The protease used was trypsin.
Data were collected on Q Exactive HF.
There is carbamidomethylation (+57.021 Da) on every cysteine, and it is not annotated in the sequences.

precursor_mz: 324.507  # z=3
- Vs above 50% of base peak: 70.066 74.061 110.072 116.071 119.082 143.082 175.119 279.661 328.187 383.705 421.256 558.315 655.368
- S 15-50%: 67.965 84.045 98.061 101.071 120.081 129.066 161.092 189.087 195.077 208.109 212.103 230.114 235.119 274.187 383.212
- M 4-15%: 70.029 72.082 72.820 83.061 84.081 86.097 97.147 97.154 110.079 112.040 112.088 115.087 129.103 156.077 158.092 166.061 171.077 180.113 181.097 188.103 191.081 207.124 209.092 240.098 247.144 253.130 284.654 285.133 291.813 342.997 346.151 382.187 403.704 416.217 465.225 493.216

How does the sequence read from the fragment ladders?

Precursor: m/z 324.507; charge: 3+; neutral mass: 970.499 Da.

Stepping through the y ions from the C-terminus, beginning from water plus a proton (19.018):
y1 175.119: +156.101 = R
y2 274.187: +99.068 = V
y3 421.256: +147.069 = F
y4 558.315: +137.059 = H
y5 655.368: +97.053 = P
How far from the last y ion to MH+? 316.14 = a gap, perhaps C(+57.02) + R

Reading, N- to C-terminus: [316.14 Da]PHFVR (unresolved stretches are given as masses).

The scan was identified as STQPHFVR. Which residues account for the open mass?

The gap of 316.14 is STQ, calculated 316.138.
The peptide's calculated mass is 970.498 Da.

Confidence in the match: confident
Annotation:
- y4^2, 279.66
- y5, 655.37
- y3, 421.26
- y5^2, 328.19
- y6-NH3^2, 383.71
- imm. H, 110.07
- imm. P, 70.07
- y4, 558.32
- imm. T, 74.06
- y1, 175.12
- a2, 161.09
- int PH, 235.12
- imm. Q, 101.07
- y2, 274.19
- imm. Q-NH3, 84.05
- int TQ, 230.11
- b2, 189.09
- imm. F, 120.08
- int TQ-H2O, 212.10
- int PH-CO, 207.12
- b2-H2O, 171.08
- imm. V, 72.08
- imm. R-NH3, 112.09
- y1-NH3, 158.09
- int HF, 285.13
- int PHF, 382.19
- int FV, 247.14